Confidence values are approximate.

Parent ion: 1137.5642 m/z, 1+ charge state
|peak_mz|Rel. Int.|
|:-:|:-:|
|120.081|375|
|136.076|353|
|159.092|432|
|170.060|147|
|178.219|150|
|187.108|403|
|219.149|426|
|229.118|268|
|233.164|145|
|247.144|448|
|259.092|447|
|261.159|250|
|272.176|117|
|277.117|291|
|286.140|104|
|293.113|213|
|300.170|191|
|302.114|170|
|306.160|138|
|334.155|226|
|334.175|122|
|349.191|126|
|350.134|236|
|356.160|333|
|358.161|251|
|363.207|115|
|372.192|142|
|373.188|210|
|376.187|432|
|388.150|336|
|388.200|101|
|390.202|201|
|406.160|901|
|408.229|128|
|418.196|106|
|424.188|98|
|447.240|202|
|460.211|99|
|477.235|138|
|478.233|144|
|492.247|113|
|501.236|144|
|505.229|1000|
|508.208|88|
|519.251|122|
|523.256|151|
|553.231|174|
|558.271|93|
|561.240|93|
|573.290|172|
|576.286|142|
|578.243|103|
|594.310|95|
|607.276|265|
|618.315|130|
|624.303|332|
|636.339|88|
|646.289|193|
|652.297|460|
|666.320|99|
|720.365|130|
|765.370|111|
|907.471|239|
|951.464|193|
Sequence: FVEEFIWPA - near certain, 99%
Formula: C58H76N10O14; Mass error: +2.4 ppm; Matched intensity: 49%; From protein: Argininosuccinate synthase (ASS1, P00966); Location: 68-76; Observed mass: 1136.557 Da; Residues the ladder does not order: F1-V2, P8-A9
Fragment annotation: 120.081 is imm(F); 159.092 is imm(W); 187.108 is y2; 219.149 is a2; 247.144 is b2; 358.161 is int VEE; 372.192 is int EFI-18; 373.188 is y3; 376.187 is b3; 388.150 is int EEF-18; 390.202 is int EFI; 406.160 is int EEF; 447.240 is int FIW; 477.235 is a4; 505.229 is b4; 576.286 is int EFIW; 624.303 is a5; 652.297 is b5; 951.464 is b7

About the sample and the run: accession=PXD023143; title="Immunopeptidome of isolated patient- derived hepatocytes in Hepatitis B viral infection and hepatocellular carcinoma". The sample originates from Homo sapiens. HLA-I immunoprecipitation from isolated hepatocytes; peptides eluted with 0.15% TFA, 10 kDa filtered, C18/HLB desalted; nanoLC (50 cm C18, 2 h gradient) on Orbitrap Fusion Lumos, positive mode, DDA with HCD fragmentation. No protease step here; the peptides were measured undigested. The spectra come from Orbitrap Fusion Lumos, and fragmentation was by HCD.